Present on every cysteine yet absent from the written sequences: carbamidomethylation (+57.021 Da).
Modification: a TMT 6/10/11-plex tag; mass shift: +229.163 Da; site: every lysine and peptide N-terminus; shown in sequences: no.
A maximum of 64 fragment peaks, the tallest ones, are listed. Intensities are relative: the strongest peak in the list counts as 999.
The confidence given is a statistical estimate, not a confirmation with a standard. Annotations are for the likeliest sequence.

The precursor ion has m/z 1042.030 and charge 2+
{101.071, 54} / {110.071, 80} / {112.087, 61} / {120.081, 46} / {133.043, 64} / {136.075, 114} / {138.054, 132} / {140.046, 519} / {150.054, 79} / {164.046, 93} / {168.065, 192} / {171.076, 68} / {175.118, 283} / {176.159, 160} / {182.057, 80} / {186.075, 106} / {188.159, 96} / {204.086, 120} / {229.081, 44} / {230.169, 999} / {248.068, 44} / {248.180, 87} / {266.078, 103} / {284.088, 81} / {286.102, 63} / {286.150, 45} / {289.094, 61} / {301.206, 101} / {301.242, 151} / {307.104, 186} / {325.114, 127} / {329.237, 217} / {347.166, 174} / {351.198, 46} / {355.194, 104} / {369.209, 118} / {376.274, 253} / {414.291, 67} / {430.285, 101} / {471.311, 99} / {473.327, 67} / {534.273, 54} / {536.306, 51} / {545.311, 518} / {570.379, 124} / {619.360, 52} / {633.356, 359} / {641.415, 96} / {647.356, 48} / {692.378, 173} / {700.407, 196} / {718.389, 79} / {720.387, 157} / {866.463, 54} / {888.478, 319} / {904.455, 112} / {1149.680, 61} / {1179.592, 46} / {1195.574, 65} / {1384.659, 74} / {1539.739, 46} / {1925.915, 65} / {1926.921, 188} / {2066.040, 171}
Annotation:
376.274  y1 +K
536.306  y2 +C
633.356  y3 +P
720.387  y4 +S
888.478  y6 +PA
1179.592  y8 +YQ
329.237  b1 +V
430.285  b2 +T
545.311  b3 +D
692.378  b4 +F
904.455  b6 +PD
1195.574  b8 +YQ
301.242  a1
101.071  Imm-Q
120.081  Imm-F
133.043  Imm-C(cam)
136.075  Imm-Y
230.169  cleaved tag
ID: VTDFPDYQPASPCK [0.99]
PTMs: only the fixed ones
Elemental formula: C88[13C]8H145N19[15N]2O28S
Calculated monoisotopic mass: 2082.0498 Da
Cleavages seen: 10 of 13
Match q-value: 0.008
Protein's organism: Nematostella vectensis
Observed mass: 2082.045 Da
Order not fixed by the main ion series: P5-D6, Y7-Q8, P9-A10

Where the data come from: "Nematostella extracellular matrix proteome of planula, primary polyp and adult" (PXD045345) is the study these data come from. Species sampled: Nematostella vectensis. Experimental condition: material: decellularized mesoglea (extracellular matrix). Proteolytic enzyme: trypsin. The measurements were made on Q Exactive.